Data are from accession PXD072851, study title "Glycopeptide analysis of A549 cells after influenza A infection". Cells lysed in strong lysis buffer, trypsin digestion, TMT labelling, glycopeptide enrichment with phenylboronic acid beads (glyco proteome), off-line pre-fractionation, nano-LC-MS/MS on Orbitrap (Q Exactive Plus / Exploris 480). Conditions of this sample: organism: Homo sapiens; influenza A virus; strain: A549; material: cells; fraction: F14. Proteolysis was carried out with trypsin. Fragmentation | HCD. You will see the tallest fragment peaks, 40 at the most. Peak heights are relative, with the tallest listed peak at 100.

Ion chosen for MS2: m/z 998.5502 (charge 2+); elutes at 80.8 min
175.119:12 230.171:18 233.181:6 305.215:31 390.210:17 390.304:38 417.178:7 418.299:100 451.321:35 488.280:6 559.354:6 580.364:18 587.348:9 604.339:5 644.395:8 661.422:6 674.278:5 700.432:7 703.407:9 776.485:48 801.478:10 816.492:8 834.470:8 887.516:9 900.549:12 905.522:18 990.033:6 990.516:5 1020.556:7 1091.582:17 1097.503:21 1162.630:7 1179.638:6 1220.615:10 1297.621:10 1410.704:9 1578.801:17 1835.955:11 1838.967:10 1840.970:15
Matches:
1. [TMTpro]-LPEW[Trp->Kynurenin]AADEPVEK[TMTpro] (good, 90%)
PTMs: a TMTpro tag on the N-terminus, oxidation to kynurenine on W4 and a TMTpro tag on K12
Theoretical neutral mass: 1995.0810 Da
Error: +2.4 ppm
Share of listed intensity explained: 62%
Protein match: Aldehyde dehydrogenase, dimeric NADP-preferring (ALDH3A1, P30838)
Residues: 78-89
Precursor neutral mass: 1995.086 Da
Order taken from the database: P2-E3, P9-V10
Matched peaks: y1 (451.321) | y2 (580.364) | y4 (776.485) | y6 (1020.556) | y8 (1162.630) | y11 (1578.801) | b1 (418.299) | b3 (644.395) | b4 (834.470) | b7 (1091.582) | b8 (1220.615) | y3-H2O (661.422) | y5-H2O (887.516) | a1 (390.304) | p-NH3 2+ (990.033) | int PEW[Trp->Kynurenin] (417.178) | int PEW[Trp->Kynurenin]AAD (674.278) | whole tag (305.215)